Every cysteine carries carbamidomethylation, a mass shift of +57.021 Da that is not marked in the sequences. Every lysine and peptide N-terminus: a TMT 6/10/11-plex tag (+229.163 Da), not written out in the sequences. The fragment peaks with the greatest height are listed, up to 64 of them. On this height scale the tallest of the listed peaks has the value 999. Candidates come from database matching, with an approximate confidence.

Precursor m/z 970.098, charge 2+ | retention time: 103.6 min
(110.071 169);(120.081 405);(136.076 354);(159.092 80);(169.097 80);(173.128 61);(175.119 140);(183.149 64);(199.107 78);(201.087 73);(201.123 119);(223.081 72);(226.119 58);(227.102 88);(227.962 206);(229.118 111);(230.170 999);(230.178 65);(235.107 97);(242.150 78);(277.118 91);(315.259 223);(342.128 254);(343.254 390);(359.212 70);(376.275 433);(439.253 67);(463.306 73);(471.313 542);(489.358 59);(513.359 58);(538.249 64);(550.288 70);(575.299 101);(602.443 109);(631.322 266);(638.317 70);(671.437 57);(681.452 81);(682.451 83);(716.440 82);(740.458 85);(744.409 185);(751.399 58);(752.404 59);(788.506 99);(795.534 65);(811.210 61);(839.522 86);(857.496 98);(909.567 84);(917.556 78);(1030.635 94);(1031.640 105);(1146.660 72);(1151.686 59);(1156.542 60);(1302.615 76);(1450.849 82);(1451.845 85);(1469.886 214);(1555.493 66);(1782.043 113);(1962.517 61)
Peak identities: 376.275 y1; 489.358 y2; 602.443 y3; 788.506 y5; 917.556 y6; 1030.635 y7; 343.254 b1; 471.313 b2; 681.452 b4; 909.567 b6; 1151.686 b8; 1450.849 b11; 1451.845 y11-NH3; 315.259 a1; 439.253 internal PLLD; 230.170 whole tag; 1031.640 y7 iso1
Assignment: IQPLLDLEGELLK (confidence 0.99)
Mods: only the fixed ones
Matched intensity: 41%
Observed mass: 1938.181 Da
Stretches of unproven order: P3-L4, L5-D6, G9-E10

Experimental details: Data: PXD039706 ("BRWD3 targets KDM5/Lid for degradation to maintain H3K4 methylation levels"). The sample derives from Drosophila melanogaster. Sample conditions: material: embryos; time: 18-24 h after egg laying; extract: anti-HA immunoprecipitation; mixed conditions: BRWD3-HA IP and Oregon-R control IP, 3 replicates each. Digestion protease: trypsin. Instrument: Orbitrap Fusion, HCD.